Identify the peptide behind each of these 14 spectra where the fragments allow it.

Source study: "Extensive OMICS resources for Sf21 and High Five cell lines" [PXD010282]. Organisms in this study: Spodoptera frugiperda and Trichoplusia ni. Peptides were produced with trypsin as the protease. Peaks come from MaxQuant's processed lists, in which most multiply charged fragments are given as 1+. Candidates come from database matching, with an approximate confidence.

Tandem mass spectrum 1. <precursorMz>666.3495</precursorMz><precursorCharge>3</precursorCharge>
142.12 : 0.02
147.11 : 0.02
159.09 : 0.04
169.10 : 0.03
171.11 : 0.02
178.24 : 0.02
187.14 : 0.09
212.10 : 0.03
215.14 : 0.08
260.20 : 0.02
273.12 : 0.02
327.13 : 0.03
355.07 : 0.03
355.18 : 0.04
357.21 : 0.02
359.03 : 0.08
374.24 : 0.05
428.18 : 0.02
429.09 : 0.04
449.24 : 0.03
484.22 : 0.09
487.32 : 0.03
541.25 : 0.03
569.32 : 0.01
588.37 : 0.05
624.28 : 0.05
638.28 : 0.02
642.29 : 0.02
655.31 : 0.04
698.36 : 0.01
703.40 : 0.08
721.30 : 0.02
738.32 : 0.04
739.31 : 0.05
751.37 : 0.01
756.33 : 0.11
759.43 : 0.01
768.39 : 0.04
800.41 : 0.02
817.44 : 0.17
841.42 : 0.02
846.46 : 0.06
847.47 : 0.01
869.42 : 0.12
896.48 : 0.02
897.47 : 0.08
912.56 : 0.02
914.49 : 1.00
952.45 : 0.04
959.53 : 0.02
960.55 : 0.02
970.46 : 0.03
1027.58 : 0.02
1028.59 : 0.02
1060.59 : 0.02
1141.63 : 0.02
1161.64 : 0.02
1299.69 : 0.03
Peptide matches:
- LTPAWEGTNLPNDTLNLK (99%)
Molecular formula: C89H141N23O29; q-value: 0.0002; Precursor neutral mass: 1996.027 Da
Matched peaks: y_1 147.11 | immonium W 159.09 | internal-PA 169.10 | a_2 187.14 | internal-PN 212.10 | b_2 215.14 | y_2 260.20 | internal-GTN 273.12 | internal-PND 327.13 | internal-PAW 355.18 | y_3-NH3 357.21 | y_3 374.24 | internal-PNDT 428.18 | y_8-NH3++ 449.24 | internal-PAWE 484.22 | y_4 487.32 | b_5 569.32 | y_5 588.37 | internal-PAWEGT 642.29 | internal-PNDTLN 655.31 | b_6 698.36 | y_6 703.40 | y_7-NH3 800.41 | y_7 817.44 | y_8-H2O 896.48 | y_8-NH3 897.47 | y_8 914.49 | b_9-H2O 952.45 | b_9 970.46 | y_9 1027.58 | y_10 1141.63 | y_12 1299.69

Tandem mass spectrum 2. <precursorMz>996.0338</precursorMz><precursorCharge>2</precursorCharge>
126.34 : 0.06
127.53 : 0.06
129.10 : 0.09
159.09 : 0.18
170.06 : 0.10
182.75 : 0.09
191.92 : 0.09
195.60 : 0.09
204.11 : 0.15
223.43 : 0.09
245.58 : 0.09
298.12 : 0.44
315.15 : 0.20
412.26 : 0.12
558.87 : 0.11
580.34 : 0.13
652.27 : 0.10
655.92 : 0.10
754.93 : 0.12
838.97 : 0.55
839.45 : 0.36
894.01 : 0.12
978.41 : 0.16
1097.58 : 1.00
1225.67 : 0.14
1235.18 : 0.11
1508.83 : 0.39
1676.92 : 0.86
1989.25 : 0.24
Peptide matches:
- WQPAPSVKPIAESPGELGK (60%)
Precursor neutral mass: 1990.053 Da
Matched peaks: y_1-H2O 129.10 | immonium W 159.09 | b_2-NH3 298.12 | b_2 315.15 | internal-PSVK 412.26 | internal-PAPSVK 580.34 | y_17++ 838.97 | y_11 1097.58 | y_12 1225.67 | y_15 1508.83 | y_17 1676.92

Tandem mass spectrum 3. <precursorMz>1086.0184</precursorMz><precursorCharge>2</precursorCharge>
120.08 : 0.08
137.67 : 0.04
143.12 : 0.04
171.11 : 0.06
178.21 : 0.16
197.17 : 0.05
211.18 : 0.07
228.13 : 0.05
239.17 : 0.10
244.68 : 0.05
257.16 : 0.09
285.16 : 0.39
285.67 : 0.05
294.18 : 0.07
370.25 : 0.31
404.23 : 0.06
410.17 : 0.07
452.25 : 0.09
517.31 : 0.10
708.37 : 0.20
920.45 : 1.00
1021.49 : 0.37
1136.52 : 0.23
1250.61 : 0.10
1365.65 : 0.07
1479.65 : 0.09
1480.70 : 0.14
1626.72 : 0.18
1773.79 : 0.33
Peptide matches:
- GLGGIFFDDLDTPDQQSAFK (99%)
Molecular formula: C98H143N23O33; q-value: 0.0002; Precursor neutral mass: 2170.022 Da
Matched peaks: immonium F 120.08 | a_2 143.12 | b_2 171.11 | b_3 228.13 | a_4 257.16 | b_4 285.16 | y_2 294.18 | y_4 452.25 | y_6 708.37 | y_8 920.45 | y_9 1021.49 | y_10 1136.52 | y_13 1479.65 | y_14 1626.72 | y_15 1773.79

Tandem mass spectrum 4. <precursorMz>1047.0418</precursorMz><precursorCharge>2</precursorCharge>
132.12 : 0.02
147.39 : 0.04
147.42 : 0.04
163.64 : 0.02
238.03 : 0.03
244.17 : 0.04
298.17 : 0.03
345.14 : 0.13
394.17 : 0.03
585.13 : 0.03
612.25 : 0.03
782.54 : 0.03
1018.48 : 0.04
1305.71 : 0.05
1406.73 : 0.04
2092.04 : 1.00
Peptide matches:
- TDQLTQTGVTYEVVSNIPK (60%)
Precursor neutral mass: 2092.069 Da
Matched peaks: y_2 244.17 | b_3 345.14 | y_12 1305.71 | y_13 1406.73

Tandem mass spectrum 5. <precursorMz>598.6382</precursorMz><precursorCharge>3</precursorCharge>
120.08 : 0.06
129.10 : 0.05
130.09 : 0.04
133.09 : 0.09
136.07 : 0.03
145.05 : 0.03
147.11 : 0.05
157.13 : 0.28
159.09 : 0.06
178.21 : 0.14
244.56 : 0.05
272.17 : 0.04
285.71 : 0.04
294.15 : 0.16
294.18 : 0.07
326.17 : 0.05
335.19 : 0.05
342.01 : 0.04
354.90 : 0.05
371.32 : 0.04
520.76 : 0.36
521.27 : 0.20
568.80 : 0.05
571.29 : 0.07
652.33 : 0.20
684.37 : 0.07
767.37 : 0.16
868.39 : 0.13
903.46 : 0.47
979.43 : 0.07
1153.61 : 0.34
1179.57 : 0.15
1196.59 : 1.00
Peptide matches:
- AIAEWLLETDGTSLM[Oxidation]K (90%)
Molecular formula: C79H128N18O27S; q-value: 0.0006; Precursor neutral mass: 1792.893 Da
Matched peaks: y_1-H2O 129.10 | y_1-NH3 130.09 | y_1 147.11 | a_2 157.13 | immonium W 159.09 | y_2 294.15 | b_5 571.29 | y_6 652.33 | b_6 684.37 | y_7 767.37 | y_8 868.39 | y_9-H2O 979.43

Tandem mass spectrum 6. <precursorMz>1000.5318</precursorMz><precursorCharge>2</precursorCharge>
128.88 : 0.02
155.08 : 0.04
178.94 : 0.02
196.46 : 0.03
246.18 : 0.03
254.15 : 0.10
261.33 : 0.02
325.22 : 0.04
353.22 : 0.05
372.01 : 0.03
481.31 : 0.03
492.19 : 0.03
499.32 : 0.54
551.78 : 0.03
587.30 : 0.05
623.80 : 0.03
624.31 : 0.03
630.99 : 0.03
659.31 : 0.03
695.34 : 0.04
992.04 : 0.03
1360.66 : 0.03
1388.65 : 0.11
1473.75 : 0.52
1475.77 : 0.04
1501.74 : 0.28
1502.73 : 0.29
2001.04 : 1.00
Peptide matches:
- ESPGPREPAGPGGGAAIPGVVK (90%)
Molecular formula: C87H142N26O28; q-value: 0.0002; Precursor neutral mass: 1999.049 Da
Matched peaks: y_2 246.18 | internal-PGV 254.15 | internal-AAIP 353.22 | y_5 499.32 | b_14++ 623.80 | b_6 624.31 | b_15++ 659.31 | a_16 1360.66 | b_16 1388.65 | a_17 1473.75 | b_17 1501.74

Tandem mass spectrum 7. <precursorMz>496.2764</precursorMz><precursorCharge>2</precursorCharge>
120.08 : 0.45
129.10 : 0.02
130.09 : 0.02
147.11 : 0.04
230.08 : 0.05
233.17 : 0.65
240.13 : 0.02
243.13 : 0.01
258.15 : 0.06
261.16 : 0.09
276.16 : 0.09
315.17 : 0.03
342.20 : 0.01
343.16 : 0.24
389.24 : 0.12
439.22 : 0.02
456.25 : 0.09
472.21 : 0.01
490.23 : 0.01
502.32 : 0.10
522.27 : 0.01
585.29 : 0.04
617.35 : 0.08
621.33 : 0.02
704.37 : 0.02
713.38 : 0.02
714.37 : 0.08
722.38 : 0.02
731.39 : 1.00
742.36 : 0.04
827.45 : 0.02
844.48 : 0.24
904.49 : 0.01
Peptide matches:
- FLNDLIEK (90%)
- FINDLLEK (5%)
Molecular formula: C46H74N10O14; Precursor neutral mass: 990.538 Da
Matched peaks for the first candidate: immonium F 120.08 | y_1-H2O 129.10 | y_1-NH3 130.09 | y_1 147.11 | internal-ND 230.08 | a_2 233.17 | internal-IE 243.13 | y_2-H2O 258.15 | b_2 261.16 | y_2 276.16 | internal-DLI 342.20 | internal-LND 343.16 | y_3 389.24 | internal-LNDL 456.25 | b_4 490.23 | y_4 502.32 | y_5 617.35 | y_6-H2O 713.38 | y_6-NH3 714.37 | y_6 731.39 | y_7-NH3 827.45 | y_7 844.48

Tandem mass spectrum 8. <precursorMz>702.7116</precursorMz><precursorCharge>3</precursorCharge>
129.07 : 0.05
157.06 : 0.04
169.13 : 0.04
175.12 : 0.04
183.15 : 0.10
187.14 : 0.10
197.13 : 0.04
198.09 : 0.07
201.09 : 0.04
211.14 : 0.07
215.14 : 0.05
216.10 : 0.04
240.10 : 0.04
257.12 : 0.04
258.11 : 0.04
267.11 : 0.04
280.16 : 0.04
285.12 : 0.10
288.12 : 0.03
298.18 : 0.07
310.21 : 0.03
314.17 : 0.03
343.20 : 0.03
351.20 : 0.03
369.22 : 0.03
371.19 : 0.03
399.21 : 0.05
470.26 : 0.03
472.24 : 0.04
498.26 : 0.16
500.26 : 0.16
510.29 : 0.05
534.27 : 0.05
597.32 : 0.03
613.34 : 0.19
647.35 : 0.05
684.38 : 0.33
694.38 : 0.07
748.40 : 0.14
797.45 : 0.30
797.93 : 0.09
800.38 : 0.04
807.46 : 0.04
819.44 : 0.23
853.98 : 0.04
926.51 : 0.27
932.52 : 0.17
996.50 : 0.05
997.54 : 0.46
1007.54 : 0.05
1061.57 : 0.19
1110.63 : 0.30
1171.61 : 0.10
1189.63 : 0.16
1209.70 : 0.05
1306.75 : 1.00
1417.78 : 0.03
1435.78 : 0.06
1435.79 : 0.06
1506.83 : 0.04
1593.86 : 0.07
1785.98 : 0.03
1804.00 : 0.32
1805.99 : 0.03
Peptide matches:
- AGSSPLSAEPVLAELALTHSR (99%)
Molecular formula: C91H152N26O31; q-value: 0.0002; Precursor neutral mass: 2105.113 Da
Matched peaks: b_2 129.07 | internal-PV-CO 169.13 | y_1 175.12 | internal-PL-CO 183.15 | internal-LT-CO 187.14 | internal-PV 197.13 | b_3-H2O 198.09 | internal-AE 201.09 | internal-PL 211.14 | internal-LT 215.14 | b_3 216.10 | internal-SPL-H2O 280.16 | b_4-H2O 285.12 | internal-SAE 288.12 | internal-SPL 298.18 | internal-PVL 310.21 | internal-LAE 314.17 | internal-PLSA 369.22 | y_3 399.21 | internal-PLSAE 498.26 | y_4 500.26 | internal-PVLAE 510.29 | y_5 613.34 | y_6 684.38 | b_9 800.38 | y_16++ 853.98 | y_8 926.51 | b_11 996.50 | y_9 997.54 | y_10 1110.63 | y_11 1209.70 | y_12 1306.75 | y_13-H2O 1417.78 | y_13 1435.79 | y_14 1506.83 | y_15 1593.86 | y_17-H2O 1785.98 | y_17 1804.00

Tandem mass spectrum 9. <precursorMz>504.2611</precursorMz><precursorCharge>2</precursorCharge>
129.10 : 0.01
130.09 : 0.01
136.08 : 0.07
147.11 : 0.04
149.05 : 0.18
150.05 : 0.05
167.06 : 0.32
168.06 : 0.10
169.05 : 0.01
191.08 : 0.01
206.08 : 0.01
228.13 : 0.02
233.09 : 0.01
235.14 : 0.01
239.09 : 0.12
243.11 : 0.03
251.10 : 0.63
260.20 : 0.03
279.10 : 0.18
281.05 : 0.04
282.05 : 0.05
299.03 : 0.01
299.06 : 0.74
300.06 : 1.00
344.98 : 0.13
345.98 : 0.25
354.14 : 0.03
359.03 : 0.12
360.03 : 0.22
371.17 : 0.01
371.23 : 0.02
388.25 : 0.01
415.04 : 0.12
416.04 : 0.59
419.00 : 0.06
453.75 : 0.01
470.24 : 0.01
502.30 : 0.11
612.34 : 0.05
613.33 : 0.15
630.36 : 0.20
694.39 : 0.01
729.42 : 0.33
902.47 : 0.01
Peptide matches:
- DYVQNQLK (99%)
Molecular formula: C44H70N12O15; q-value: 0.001; Precursor neutral mass: 1006.508 Da
Matched peaks: y_1-H2O 129.10 | y_1-NH3 130.09 | immonium Y 136.08 | y_1 147.11 | a_2 251.10 | y_2 260.20 | b_2 279.10 | internal-QNQ 371.17 | y_3-NH3 371.23 | y_3 388.25 | internal-VQNQ 470.24 | y_4 502.30 | y_5-NH3 613.33 | y_5 630.36 | y_6 729.42

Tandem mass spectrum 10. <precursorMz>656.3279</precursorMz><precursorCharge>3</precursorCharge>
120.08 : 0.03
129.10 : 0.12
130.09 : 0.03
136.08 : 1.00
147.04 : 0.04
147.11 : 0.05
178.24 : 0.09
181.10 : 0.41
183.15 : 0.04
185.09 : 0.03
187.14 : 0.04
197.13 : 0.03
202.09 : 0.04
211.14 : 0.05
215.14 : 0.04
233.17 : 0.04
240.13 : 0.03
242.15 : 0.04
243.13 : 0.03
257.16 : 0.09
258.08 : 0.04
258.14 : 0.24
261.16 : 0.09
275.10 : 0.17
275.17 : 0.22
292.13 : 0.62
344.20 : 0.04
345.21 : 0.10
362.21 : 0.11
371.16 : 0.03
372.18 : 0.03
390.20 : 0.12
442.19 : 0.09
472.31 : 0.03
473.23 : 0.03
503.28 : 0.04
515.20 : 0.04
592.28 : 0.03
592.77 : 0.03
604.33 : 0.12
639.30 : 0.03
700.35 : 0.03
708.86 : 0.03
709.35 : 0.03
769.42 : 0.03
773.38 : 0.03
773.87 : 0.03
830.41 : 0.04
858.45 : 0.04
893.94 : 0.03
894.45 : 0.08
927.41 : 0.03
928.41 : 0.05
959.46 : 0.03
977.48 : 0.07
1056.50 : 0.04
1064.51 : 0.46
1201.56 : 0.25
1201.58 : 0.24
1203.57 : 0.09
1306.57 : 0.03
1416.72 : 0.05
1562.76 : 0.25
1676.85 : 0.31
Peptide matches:
- YQIFTLHSNMQTLDQK (99%)
Molecular formula: C87H135N23O27S; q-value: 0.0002; Precursor neutral mass: 1965.962 Da
Matched peaks: immonium F 120.08 | y_1-H2O 129.10 | y_1-NH3 130.09 | immonium Y 136.08 | y_1 147.11 | internal-TL-CO 187.14 | internal-TL-H2O 197.13 | internal-TL 215.14 | internal-IF-CO 233.17 | internal-QI 242.15 | y_2-H2O 257.16 | y_2-NH3 258.14 | internal-IF 261.16 | b_2-NH3 275.10 | y_2 275.17 | b_2 292.13 | internal-IFT-H2O 344.20 | internal-IFT 362.21 | y_3 390.20 | y_4 503.28 | y_10-H2O++ 592.28 | y_10-NH3++ 592.77 | y_5 604.33 | y_13-NH3++ 773.38 | y_15-NH3++ 893.94 | y_8-H2O 959.46 | y_8 977.48 | y_9 1064.51 | y_10 1201.56 | y_13 1562.76

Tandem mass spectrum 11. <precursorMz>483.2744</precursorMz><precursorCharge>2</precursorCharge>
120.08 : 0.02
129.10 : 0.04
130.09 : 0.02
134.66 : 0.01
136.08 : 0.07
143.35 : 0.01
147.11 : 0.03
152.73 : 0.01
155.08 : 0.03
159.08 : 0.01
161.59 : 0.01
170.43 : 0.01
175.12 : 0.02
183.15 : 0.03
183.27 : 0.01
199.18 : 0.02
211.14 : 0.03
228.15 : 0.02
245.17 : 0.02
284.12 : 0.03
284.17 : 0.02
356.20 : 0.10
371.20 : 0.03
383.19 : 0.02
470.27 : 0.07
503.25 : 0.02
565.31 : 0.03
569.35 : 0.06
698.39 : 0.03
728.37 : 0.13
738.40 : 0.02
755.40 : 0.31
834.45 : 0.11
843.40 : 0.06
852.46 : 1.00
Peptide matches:
- LPGEVVSHK (99%)
Molecular formula: C43H72N12O13; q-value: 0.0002; Precursor neutral mass: 964.534 Da
Matched peaks: y_1-H2O 129.10 | y_1-NH3 130.09 | y_1 147.11 | internal-PG 155.08 | a_2 183.15 | b_2 211.14 | internal-PGE 284.12 | y_2 284.17 | y_3 371.20 | internal-PGEV 383.19 | y_4 470.27 | y_5 569.35 | y_6 698.39 | y_7 755.40 | y_8-H2O 834.45 | y_8 852.46

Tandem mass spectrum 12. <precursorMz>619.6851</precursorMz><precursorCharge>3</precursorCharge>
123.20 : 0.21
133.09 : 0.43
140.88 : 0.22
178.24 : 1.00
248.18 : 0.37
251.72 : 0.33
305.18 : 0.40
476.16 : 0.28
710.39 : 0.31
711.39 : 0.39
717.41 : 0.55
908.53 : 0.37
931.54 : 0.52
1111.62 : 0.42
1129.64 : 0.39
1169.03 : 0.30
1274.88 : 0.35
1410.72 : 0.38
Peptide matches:
- MPVLTSVPTTLDLALTGK (60%)
Precursor neutral mass: 1856.033 Da
Matched peaks: y_3 305.18 | b_7-H2O 710.39 | y_7 717.41 | y_9 931.54 | y_11-H2O 1111.62 | y_11 1129.64

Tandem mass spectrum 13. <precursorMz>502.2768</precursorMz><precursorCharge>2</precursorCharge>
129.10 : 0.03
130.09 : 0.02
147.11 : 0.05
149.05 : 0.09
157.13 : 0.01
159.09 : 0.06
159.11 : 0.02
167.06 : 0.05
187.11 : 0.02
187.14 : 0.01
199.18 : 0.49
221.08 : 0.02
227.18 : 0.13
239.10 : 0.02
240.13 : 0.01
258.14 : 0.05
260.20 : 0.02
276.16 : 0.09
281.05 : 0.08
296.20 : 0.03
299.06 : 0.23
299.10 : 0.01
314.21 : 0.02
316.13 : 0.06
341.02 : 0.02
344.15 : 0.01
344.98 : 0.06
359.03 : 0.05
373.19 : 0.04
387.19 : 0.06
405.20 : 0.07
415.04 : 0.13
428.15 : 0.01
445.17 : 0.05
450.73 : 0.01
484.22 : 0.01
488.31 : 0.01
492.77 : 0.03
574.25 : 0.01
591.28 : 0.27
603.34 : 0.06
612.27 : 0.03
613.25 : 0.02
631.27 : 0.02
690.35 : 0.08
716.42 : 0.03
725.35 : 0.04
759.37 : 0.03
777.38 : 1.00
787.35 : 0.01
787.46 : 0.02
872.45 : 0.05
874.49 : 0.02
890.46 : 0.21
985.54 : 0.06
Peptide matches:
- LLSVWEEK (99%)
Molecular formula: C47H74N10O14; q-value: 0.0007; Precursor neutral mass: 1002.539 Da
Matched peaks: y_1-H2O 129.10 | y_1-NH3 130.09 | y_1 147.11 | immonium W 159.09 | internal-SV-CO 159.11 | internal-SV 187.11 | a_2 199.18 | b_2 227.18 | y_2-H2O 258.14 | y_2 276.16 | b_3-H2O 296.20 | b_3 314.21 | internal-WE 316.13 | internal-SVW 373.19 | y_3-H2O 387.19 | y_3 405.20 | internal-WEE 445.17 | y_4-NH3 574.25 | y_4 591.28 | y_5 690.35 | y_6-H2O 759.37 | y_6 777.38 | y_7-H2O 872.45 | y_7 890.46

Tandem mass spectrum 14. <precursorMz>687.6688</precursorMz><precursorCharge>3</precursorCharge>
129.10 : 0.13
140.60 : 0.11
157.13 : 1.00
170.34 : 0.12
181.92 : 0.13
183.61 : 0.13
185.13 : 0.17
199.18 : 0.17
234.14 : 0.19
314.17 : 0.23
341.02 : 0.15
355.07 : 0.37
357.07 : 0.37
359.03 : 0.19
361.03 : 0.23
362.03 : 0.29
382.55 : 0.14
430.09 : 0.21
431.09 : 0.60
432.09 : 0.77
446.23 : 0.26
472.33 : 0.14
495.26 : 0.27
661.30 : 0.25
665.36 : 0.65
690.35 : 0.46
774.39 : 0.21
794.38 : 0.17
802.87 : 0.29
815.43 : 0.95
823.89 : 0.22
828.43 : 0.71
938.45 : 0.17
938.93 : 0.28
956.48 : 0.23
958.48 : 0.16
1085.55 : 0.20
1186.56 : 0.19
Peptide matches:
- KEM[Oxidation]QQLTTEQYGINSFK (90%)
Molecular formula: C89H141N23O31S; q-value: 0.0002; Precursor neutral mass: 2059.985 Da
Matched peaks: y_1-H2O 129.10 | y_4 495.26 | b_5 661.30 | y_6 665.36 | b_6 774.39 | y_7 828.43 | y_8 956.48 | b_8-H2O 958.48 | y_10 1186.56